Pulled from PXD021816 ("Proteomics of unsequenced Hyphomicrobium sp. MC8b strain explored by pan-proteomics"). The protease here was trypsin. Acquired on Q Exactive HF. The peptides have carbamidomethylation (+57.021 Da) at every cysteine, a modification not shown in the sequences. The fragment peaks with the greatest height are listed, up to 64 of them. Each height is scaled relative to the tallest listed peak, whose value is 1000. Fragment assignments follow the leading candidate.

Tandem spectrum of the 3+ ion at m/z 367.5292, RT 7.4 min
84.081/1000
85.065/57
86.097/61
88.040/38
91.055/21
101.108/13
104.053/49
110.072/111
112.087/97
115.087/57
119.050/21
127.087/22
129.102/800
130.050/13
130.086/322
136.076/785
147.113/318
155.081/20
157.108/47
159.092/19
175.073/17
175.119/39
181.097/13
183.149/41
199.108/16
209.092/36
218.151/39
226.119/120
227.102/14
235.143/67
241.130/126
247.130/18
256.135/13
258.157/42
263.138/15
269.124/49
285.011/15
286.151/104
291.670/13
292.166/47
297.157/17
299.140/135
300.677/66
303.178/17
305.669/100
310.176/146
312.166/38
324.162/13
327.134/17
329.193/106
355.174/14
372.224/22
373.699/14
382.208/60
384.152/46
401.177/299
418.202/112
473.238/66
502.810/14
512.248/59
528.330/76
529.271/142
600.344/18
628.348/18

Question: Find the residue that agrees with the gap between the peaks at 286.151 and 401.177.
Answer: Gap of 115.026 observed, consistent with residue mass 115.027 for aspartate (D).

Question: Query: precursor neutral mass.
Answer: By the relation M = (m/z − 1.00728) × 3, M is 1099.566 Da.

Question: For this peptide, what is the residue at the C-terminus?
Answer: K = lysine.

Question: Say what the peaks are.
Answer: {"147.113": "y1 +K", "310.176": "y2 +Y", "473.238": "y3 +Y", "286.151": "b2 +RE", "401.177": "b3 +D", "529.271": "b4 +K", "129.102": "y1-H2O", "130.086": "y1-NH3", "292.166": "y2-H2O", "269.124": "b2-NH3", "384.152": "b3-NH3", "512.248": "b4-NH3", "256.135": "b4-H2O²⁺", "305.669": "b5-H2O²⁺", "258.157": "a2", "84.081": "K-NH3 immonium", "88.040": "D immonium", "101.108": "K immonium", "112.087": "R-NH3 immonium", "136.076": "Y immonium"}

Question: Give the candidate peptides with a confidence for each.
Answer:
#1 REDKVYYK - confident, 99%

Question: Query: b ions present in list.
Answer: b2, b3 and b4.